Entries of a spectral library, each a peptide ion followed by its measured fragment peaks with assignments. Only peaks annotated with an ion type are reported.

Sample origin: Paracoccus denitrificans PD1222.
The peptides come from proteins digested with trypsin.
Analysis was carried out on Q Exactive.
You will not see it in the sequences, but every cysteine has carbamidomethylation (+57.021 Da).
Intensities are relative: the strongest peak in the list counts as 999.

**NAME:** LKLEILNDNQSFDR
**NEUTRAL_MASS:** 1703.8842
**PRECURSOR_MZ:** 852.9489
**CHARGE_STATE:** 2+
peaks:
1) (120.081, 111) <F immonium>
2) (175.120, 604) <y1>
3) (242.186, 687) <b2>
4) (243.134, 218) <int. LE>
5) (355.270, 428) <b3>
6) (356.218, 129) <int. LEI>
7) (484.315, 134) <b4>
8) (524.243, 160) <y4>
9) (597.401, 146) <b5>
10) (766.353, 342) <y6>
11) (796.407, 139) <y13++>
12) (995.417, 744) <y8>
13) (1108.498, 969) <y9>
14) (1221.584, 641) <y10>
15) (1350.622, 910) <y11>
16) (1463.709, 999) <y12>
Confidence: high, 99%

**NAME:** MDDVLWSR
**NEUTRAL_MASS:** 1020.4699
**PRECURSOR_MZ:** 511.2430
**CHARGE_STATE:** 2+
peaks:
1) (72.082, 136) <V immonium>
2) (86.097, 153) <L/I immonium>
3) (104.053, 999) <M immonium>
4) (112.087, 30) <R-NH3 immonium>
5) (158.093, 22) <y1-NH3>
6) (159.092, 76) <W immonium>
7) (175.119, 143) <y1>
8) (187.108, 77) <int. DV-CO>
9) (215.103, 25) <int. DV>
10) (219.080, 145) <a2>
11) (231.061, 26) <int. DD>
12) (245.126, 36) <y2-NH3>
13) (247.075, 185) <b2>
14) (262.151, 117) <y2>
15) (272.175, 16) <int. LW-CO>
16) (300.170, 18) <int. LW>
17) (328.187, 28) <int. DVL>
18) (330.130, 57) <int. DDV>
19) (344.090, 16) <b3-H2O>
20) (362.102, 335) <b3>
21) (431.203, 34) <y3-NH3>
22) (433.175, 78) <a4>
23) (443.214, 20) <int. DDVL>
24) (448.230, 275) <y3>
25) (461.171, 24) <b4>
26) (561.315, 419) <y4>
27) (660.384, 214) <y5>
28) (775.411, 308) <y6>
29) (872.435, 10) <y7-H2O>
30) (890.438, 306) <y7>
Confidence: high, 99%

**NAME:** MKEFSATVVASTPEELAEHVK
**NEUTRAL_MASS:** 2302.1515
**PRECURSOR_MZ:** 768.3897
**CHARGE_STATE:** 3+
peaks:
1) (171.113, 62) <int. VA>
2) (199.108, 55) <int. TP>
3) (201.124, 55) <int. TV>
4) (227.103, 198) <int. PE>
5) (246.182, 43) <y2>
6) (260.144, 68) <b2>
7) (356.146, 61) <int. PEE>
8) (383.241, 170) <y3>
9) (389.186, 144) <b3>
10) (438.716, 59) <b8-H2O++>
11) (497.255, 46) <b9++>
12) (512.281, 57) <y4>
13) (526.276, 408) <y9++>
14) (536.249, 48) <b4>
15) (576.798, 43) <y10++>
16) (583.323, 138) <y5>
17) (696.405, 135) <y6>
18) (795.369, 189) <b7>
19) (825.447, 153) <y7>
20) (876.433, 69) <b8-H2O>
21) (894.440, 403) <b8>
22) (936.473, 39) <y8-H2O>
23) (954.489, 211) <y8>
24) (993.511, 176) <b9>
25) (1033.531, 42) <y9-H2O>
26) (1051.542, 999) <y9>
27) (1064.558, 194) <b10>
28) (1152.592, 142) <y10>
29) (1239.622, 240) <y11>
30) (1409.725, 55) <y13>
Confidence: high, 99%